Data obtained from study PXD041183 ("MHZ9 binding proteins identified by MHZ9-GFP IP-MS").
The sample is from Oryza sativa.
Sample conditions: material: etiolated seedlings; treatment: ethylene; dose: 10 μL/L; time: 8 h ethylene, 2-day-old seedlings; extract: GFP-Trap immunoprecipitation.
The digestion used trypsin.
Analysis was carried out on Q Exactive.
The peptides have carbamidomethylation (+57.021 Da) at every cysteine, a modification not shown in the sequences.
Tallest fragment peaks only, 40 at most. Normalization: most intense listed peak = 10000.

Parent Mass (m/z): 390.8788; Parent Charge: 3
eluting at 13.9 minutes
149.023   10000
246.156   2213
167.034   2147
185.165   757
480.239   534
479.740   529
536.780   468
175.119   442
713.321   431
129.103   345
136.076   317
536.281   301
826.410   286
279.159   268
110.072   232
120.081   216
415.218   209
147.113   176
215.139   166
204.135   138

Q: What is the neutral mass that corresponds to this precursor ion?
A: The calculation (m/z − 1.00728) × 3 returns 1169.615 Da.

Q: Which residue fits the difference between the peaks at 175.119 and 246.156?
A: Spacing 71.037 -> alanine (A), residue mass 71.037.

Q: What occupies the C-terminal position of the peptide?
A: R (arginine).

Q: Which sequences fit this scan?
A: VLETNRPDAR
Conf.: 0.99

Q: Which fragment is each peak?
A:
| m/z | ion |
|---|---|
| 246.16 | y(2) |
| 185.17 | a(2) |
| 480.24 | y(8)^2 13C |
| 479.74 | y(8)^2 |
| 175.12 | y(1) |
| 536.28 | y(9)^2 |
| 415.22 | y(7)^2 |

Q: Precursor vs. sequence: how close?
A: That is an error of -0.6 ppm, since the calculated m/z is 390.8790.